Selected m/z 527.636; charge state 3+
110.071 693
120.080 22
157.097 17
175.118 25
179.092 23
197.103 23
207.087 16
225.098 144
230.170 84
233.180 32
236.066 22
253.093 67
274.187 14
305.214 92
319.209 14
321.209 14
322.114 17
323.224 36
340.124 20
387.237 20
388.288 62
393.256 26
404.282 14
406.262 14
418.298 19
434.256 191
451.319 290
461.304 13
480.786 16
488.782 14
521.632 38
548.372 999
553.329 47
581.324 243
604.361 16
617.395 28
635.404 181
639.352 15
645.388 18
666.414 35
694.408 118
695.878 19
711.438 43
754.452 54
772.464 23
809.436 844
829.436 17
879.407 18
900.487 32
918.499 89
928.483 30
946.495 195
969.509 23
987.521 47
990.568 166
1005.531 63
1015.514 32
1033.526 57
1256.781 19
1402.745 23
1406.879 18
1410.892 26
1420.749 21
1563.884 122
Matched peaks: y2 (548.372) | b4 (809.436) | imm(H) (110.071) | y1 (451.319) | b2 (581.324) | b5 (946.495) | b1 (434.256) | y3 (635.404) | HS internal (225.098) | b3 (694.408) | tag ion (305.214) | a5 (918.499) | DH internal (253.093) | a6 (1005.531) | b6 (1033.526) | y4-H2O (754.452) | a2 (553.329) | parent-H2O 3+ (521.632) | a3 (666.414) | b6-H2O (1015.514) | b5-H2O (928.483) | y3-H2O (617.395) | y4 (772.464) | HS-CO internal (197.103) | imm(F) (120.080) | DHS internal (340.124) | DHS-H2O internal (322.114) | HS-H2O internal (207.087) | a1 (406.262)
Putative IDs:
#1 [+304.2071]-EFIDHSPK[+304.2071] 0.99
Mods: a TMTpro tag on the N-terminus and a TMTpro tag on K8
Chemical formula: C60[13C]14H115N13[15N]4O20
Calculated monoisotopic mass: 1579.8855 Da
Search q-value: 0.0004
Source protein: NADH dehydrogenase [ubiquinone] 1 beta subcomplex subunit 5, mitochondrial (Ndufb5, Q9CQH3)
Order taken from the database: none

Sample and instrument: The biological source of the sample is Mus musculus. Recorded for this sample: strain: C57BL/6J; genotype: wild type; mixed in run: ages 6, 15, 24 and 30 months. The proteins had been digested by trypsin. The measurements were made on Orbitrap Fusion Lumos.